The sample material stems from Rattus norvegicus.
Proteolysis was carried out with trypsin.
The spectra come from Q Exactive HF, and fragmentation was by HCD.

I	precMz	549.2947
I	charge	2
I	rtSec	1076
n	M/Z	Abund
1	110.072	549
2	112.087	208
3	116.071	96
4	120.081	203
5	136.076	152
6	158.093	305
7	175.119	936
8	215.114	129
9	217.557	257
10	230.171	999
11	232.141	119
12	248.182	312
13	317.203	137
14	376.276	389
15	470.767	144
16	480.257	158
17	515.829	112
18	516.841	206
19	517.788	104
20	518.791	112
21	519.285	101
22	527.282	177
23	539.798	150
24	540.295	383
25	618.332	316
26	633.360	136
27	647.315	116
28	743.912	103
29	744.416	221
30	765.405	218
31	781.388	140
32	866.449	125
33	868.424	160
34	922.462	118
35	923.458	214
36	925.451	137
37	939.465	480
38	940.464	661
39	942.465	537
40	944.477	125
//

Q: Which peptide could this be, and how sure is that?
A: (tmt)-SATQ(deam)FTGR - 98%

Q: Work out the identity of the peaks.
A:
175.119,y1 +R
232.141,y2 +G
480.257,y4 +FT
781.388,y7 +ATQ(deam)
317.203,b1 +(tmt)-S
618.332,b4 +ATQ(deam)
765.405,b5 +F
866.449,b6 +T
158.093,y1-NH3
215.114,y2-NH3
540.295,prec-H2O^2
112.087,R-NH3 immonium
120.081,F immonium
230.171,whole tag

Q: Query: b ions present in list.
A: b1, b4, b5 and b6.

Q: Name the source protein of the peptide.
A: NAD(P)H-hydrate epimerase (Naxe, B0BNM1), residues 241 to 248; the same sequence is also encoded elsewhere (other genes: 1).